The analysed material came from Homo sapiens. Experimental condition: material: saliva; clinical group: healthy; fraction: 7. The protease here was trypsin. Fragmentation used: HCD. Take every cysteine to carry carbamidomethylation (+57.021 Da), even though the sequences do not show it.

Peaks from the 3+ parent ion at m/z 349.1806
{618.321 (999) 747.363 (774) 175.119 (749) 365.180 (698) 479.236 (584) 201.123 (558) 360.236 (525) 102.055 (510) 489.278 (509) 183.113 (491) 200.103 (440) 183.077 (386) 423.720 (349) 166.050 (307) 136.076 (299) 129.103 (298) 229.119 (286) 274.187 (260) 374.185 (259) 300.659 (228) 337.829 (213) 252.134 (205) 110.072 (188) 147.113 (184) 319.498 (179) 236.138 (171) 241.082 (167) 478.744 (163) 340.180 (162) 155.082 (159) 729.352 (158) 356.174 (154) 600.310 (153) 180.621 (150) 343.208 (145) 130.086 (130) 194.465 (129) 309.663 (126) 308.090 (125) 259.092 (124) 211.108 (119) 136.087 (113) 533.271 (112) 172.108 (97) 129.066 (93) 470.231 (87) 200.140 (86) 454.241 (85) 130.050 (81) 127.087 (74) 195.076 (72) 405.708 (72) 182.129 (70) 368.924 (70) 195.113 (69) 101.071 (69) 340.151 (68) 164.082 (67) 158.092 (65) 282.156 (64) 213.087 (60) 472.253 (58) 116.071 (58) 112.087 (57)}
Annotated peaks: y5+ = 618.321; y6+ = 747.363; y1+ = 175.119; y6-H2O++ = 365.180; y8-NH3++ = 479.236; internal VE-CO = 201.123; y3+ = 360.236; immonium E = 102.055; y4+ = 489.278; b2+ = 200.103; b2-NH3+ = 183.077; y7++ = 423.720; internal VE = 229.119; y6++ = 374.185; y5-H2O++ = 300.659; y4-H2O++ = 236.138; internal EE-H2O = 241.082; y8-H2O++ = 478.744; y6-H2O+ = 729.352; y5-H2O+ = 600.310; y3++ = 180.621; y3-NH3+ = 343.208; y5++ = 309.663; internal EE = 259.092; internal VE-H2O = 211.108; a2+ = 172.108; immonium Q = 101.071; y1-NH3+ = 158.092; y4-NH3+ = 472.253; immonium R-NH3 = 112.087
ID: AQVEEEGKR
Assignment confidence: 99%
Could also be: -
Modifications: none
Formula: C42H72N14O17
Theoretical neutral mass: 1044.5200 Da
Error: -0.0 ppm
Protein: Envoplakin (EVPL, Q92817)
Measured neutral mass: 1044.520 Da